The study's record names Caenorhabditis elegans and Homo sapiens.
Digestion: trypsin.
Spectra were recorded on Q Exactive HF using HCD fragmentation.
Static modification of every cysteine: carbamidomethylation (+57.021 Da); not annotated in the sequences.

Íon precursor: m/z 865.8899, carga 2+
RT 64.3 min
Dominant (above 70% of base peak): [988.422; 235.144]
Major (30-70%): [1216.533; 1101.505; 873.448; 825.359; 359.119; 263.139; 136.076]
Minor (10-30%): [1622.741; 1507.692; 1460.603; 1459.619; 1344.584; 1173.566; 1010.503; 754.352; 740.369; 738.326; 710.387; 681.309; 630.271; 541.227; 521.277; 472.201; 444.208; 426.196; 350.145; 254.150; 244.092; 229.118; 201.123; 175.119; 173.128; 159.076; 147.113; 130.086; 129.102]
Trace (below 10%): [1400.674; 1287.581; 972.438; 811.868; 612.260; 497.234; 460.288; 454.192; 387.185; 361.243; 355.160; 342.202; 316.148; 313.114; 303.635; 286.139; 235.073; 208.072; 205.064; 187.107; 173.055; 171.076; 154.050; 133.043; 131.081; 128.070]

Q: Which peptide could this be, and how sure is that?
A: ASLN(deam)GADIYSGCCTLK - near certain, 99%

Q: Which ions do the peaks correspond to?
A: {"y_1-H2O": 129.102, "y_1-NH3": 130.086, "a_2": 131.081, "Imm-C(cam)": 133.043, "Imm-Y": 136.076, "y_1": 147.113, "b_2": 159.076, "int N(deam)G": 173.055, "int SL-CO": 173.128, "int SL": 201.123, "int LN(deam)": 229.118, "int N(deam)GA": 244.092, "b_3-H2O": 254.150, "int LN(deam)G": 286.139, "int SLN(deam)": 316.148, "int N(deam)GAD": 359.119, "y_3": 361.243, "b_4": 387.185, "b_5-H2O": 426.196, "b_5": 444.208, "b_6-H2O": 497.234, "y_4": 521.277, "b_7-H2O": 612.260, "b_7": 630.271, "y_5": 681.309, "y_6": 738.326, "y_7": 825.359, "y_8": 988.422, "y_9": 1101.505, "y_10": 1216.533, "y_12": 1344.584, "y_13": 1459.619}

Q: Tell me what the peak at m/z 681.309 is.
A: The ion y_5 accounts for m/z 681.309: the last 5 residues (CCTLK), charge 1+.

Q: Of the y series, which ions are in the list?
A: y1, y3, y4, y5, y6, y7, y8, y9, y10, y12 and y13.